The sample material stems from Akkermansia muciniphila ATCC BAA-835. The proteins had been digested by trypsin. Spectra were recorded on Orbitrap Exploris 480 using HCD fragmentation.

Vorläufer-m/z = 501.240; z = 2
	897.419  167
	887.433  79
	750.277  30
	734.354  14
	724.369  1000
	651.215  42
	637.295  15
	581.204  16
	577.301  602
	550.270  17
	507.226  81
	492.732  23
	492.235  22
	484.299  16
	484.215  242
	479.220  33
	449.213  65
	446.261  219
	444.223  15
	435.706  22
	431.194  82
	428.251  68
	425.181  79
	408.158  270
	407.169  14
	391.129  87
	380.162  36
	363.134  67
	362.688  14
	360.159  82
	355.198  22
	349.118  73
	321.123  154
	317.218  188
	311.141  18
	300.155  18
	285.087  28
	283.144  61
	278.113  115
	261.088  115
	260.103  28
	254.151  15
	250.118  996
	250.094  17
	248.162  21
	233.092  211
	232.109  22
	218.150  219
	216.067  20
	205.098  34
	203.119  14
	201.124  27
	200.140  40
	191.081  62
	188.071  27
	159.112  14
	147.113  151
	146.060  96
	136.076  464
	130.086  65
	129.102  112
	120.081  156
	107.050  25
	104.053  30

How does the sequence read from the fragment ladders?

Precursor at m/z 501.240 and 2+, hence neutral mass 1000.465 Da.

Start at 19.018 (water plus a proton) and follow the y series from the C-terminus:
y1 147.113: +128.095 = K
y2 218.150: +71.037 = A
y3 317.218: +99.068 = V
y4 446.261: +129.043 = E
y5 577.301: +131.040 = M
y6 724.369: +147.068 = F
y7 887.433: +163.064 = Y
Subtracting the last y ion from MH+: 114.04 = N

From the N-terminus, the b series, with one proton (1.007) as its origin:
b2 278.113: +277.106 = a gap (could be N + Y, in either order)
b3 425.181: +147.068 = F

Record: peptide NYFMEVAK, matched; mass 1000.469 Da, calculated.

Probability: 99%
Fragment ions: 104.05 [immonium M]; 120.08 [immonium F]; 129.10 [y1-H2O]; 130.09 [y1-NH3]; 136.08 [immonium Y]; 147.11 [y1]; 200.14 [y2-H2O]; 201.12 [y2-NH3]; 218.15 [y2]; 250.12 [a2]; 260.10 [b2-H2O]; 261.09 [b2-NH3]; 278.11 [b2]; 283.14 [int YF-CO]; 300.16 [int EVA]; 311.14 [int YF]; 317.22 [y3]; 360.16 [int MEV]; 362.69 [y6++]; 407.17 [b3-H2O]; 408.16 [b3-NH3]; 425.18 [b3]; 428.25 [y4-H2O]; 431.19 [int MEVA]; 435.71 [y7-NH3++]; 444.22 [y7++]; 446.26 [y4]; 492.24 [precursor-H2O++]; 492.73 [precursor-NH3++]; 507.23 [int FMEV]; 577.30 [y5]; 724.37 [y6]; 887.43 [y7]